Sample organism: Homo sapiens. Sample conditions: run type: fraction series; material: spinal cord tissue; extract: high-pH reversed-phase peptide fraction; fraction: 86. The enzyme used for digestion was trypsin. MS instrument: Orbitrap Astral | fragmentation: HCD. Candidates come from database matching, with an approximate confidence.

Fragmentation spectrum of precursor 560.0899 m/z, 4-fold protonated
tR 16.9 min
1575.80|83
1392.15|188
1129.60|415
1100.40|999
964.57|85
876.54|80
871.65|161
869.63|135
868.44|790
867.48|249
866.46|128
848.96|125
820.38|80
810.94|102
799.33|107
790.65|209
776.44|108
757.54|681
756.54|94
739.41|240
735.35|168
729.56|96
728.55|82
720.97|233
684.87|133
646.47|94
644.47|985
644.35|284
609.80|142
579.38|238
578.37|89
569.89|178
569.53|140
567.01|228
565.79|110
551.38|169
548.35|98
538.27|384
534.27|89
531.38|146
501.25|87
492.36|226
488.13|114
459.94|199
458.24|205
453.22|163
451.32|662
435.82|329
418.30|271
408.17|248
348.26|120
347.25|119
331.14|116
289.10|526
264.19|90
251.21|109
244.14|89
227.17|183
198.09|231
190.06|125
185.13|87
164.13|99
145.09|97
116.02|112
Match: (tmtpro)-LLLLLLGC(cam)AVQC(cam)QK(tmtpro)
Assignment confidence: 99%
Other candidates: none in contention
PTMs: a TMTpro tag on the N-terminus, carbamidomethylation on C8, carbamidomethylation on C12 and a TMTpro tag on K14
Elemental formula: C88[13C]14H179N21[15N]4O25S2
Matched intensity: 31%
Backbone bonds with an ion: 8 of 13
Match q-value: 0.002
From protein: Girdin (CCDC88A, Q3V6T2)
Residues: 124-137
Labelled peaks: int GC(cam)A = 289.10 | int LGC(cam) = 331.14 | b1 = 418.30 | y1 = 451.32 | b2 = 531.38 | y2 = 579.38 | b3 = 644.47 | a4 = 729.56 | y3 = 739.41 | b4 = 757.54 | y4 = 867.48